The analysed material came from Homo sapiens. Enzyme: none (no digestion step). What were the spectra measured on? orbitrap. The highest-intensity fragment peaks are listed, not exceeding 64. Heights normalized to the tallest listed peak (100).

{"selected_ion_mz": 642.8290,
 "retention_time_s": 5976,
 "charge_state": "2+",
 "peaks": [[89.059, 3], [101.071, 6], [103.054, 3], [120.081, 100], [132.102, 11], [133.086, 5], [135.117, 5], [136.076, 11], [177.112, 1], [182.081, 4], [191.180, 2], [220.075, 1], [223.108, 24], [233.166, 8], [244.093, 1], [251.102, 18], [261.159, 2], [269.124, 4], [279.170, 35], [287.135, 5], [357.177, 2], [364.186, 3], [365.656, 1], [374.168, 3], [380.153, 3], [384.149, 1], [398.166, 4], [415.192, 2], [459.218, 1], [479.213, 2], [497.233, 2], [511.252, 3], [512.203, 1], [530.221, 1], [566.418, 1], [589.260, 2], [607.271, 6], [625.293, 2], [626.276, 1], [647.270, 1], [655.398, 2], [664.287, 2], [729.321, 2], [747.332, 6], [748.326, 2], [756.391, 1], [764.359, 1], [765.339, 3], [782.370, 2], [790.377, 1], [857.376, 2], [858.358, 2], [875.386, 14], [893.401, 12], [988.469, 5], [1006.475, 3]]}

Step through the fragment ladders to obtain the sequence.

The precursor appears at m/z 642.8290 with charge 2+; its neutral mass is 1283.643 Da.

The b ladder begins at 1.007 (a proton) and is read from the N-terminus:
b2 251.102: +250.095 = possibly C + F, or S + Y (order not shown)
b3 364.186: +113.084 = L/I
b4 479.213: +115.027 = D
b5 607.271: +128.058 = Q
b6 664.287: +57.016 = G
b7 765.339: +101.052 = T
b8 893.401: +128.062 = Q
b9 1006.475: +113.074 = L/I
How far from the last b ion to MH+ minus water? 260.17 = possibly F + L/I (order not shown)

Result: {250.095}LDQGTQL{260.17}, incomplete where a mass is shown. L stands for leucine or isoleucine, which have the same mass.

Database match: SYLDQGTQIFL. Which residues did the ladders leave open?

The gap of 250.095 is SY, calculated 250.095.
The gap of 260.17 is FL, calculated 260.152.
Peptide mass: 1283.640 Da (calculated).

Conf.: 99%
Fragment assignments:
120.081  immonium F
279.170  y2
223.108  a2
251.102  b2
875.386  b8-18
893.401  b8
136.076  immonium Y
132.102  y1
101.071  immonium Q
747.332  b7-18
607.271  b5
988.469  b9-18
287.135  int. QGT
269.124  int. QGT-18
765.339  b7
1006.475  b9
364.186  b3
664.287  b6
261.159  y2-18
589.260  b5-18
479.213  b4
415.192  int. QGTQ
357.177  int. LDQ
244.093  int. DQ
647.270  b6-17